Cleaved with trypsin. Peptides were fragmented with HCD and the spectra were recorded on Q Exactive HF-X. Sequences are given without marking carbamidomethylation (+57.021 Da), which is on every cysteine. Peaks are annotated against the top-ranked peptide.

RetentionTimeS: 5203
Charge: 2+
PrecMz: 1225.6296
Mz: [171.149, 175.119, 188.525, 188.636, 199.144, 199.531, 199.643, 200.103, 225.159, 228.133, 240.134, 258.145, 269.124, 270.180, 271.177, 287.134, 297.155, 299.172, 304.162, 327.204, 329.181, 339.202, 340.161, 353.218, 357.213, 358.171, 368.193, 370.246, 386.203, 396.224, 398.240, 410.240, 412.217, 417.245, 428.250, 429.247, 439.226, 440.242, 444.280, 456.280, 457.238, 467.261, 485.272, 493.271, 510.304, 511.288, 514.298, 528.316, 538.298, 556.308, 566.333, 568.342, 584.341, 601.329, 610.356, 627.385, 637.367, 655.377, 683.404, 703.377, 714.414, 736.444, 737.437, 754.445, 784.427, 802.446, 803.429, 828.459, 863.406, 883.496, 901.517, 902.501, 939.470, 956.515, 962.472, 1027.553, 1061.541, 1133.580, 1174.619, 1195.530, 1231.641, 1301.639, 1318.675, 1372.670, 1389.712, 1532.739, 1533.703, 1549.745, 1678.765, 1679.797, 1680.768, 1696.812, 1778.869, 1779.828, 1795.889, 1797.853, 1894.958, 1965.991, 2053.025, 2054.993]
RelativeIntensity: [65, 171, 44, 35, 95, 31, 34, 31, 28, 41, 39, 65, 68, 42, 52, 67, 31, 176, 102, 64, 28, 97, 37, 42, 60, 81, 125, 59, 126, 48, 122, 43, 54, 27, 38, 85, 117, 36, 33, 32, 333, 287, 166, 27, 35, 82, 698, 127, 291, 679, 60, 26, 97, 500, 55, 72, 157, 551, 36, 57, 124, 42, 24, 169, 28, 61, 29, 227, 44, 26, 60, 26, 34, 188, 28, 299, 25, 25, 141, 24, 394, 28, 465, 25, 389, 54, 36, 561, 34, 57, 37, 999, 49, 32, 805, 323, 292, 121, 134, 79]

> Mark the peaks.
175.119 -> y1, 304.162 -> y2, 417.245 -> y3, 514.298 -> y4, 601.329 -> y5, 714.414 -> y6, 828.459 -> y7, 956.515 -> y8, 1027.553 -> y9, 1174.619 -> y10, 1231.641 -> y11, 1318.675 -> y12, 1389.712 -> y13, 1549.745 -> y14, 1696.812 -> y15, 1795.889 -> y16, 1894.958 -> y17, 1965.991 -> y18, 2053.025 -> y19, 199.144 -> b2, 270.180 -> b3, 327.204 -> b4, 398.240 -> b5, 485.272 -> b6, 556.308 -> b7, 655.377 -> b8, 754.445 -> b9, 901.517 -> b10, 1061.541 -> b11, 287.134 -> y2-NH3, 1301.639 -> y12-NH3, 1679.797 -> y15-NH3, 939.470 -> y17-NH3++, 467.261 -> b6-H2O, 538.298 -> b7-H2O, 637.367 -> b8-H2O, 883.496 -> b10-H2O, 171.149 -> a2, 370.246 -> a5, 528.316 -> a7, 627.385 -> a8, 200.103 -> int AQ, 228.133 -> int NL, 240.134 -> int SAV-H2O, 258.145 -> int SAV, 299.172 -> int VAGA, 329.181 -> int ASAV, 357.213 -> int SAVV, 412.217 -> int NLSP

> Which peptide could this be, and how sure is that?
VVAGASAVVFCASGFAQNLSPIER
Confidence: confident, 99%

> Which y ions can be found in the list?
y1, y2, y3, y4, y5, y6, y7, y8, y9, y10, y11, y12, y13, y14, y15, y16, y17, y18 and y19.

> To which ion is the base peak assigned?
The ion y15 accounts for m/z 1696.812: the last 15 residues (FCASGFAQNLSPIER), charge 1+.

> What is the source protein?
NAD(P)-binding domain-containing protein (Esi_0120_0054, D7FIH3), residues 651 to 674.

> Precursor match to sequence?
The expected m/z is 1225.6285, making the error +0.9 ppm.